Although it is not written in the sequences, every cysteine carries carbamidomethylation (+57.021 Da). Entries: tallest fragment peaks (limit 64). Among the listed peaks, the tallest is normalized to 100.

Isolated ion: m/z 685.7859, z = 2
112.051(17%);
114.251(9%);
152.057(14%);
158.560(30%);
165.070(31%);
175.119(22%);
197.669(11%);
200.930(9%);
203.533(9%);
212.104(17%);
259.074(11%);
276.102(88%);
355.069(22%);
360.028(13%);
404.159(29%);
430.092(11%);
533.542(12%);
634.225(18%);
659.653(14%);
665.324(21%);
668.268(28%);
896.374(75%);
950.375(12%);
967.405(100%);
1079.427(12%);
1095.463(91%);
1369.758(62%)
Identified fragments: y1 +R (175.119), y7 (896.374), y8 +A (967.405), y9 +Q (1095.463), b2 +M(+15.99)Q (276.102), b3 +Q (404.159), y8-17 (950.375), b2-64 (212.104), b2-17 (259.074)
Rank 1: M(+15.99)QQASEDEFNR [high, 90%]
Modified residues: oxidation on M1
Molecular formula: C54H83N17O23S
Theoretical neutral mass: 1369.5568 Da
Precursor error: +0.3 ppm
Explained intensity: 56%
Backbone bonds with an ion: 4 of 10
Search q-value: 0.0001
Organism: Escherichia coli

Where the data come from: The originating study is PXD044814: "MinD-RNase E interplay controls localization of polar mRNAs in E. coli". Species: Escherichia coli. Protease for the digest: trypsin. MS instrument: Q Exactive Plus. Fragment peaks have been charge-reduced to 1+ wherever their charge could be determined.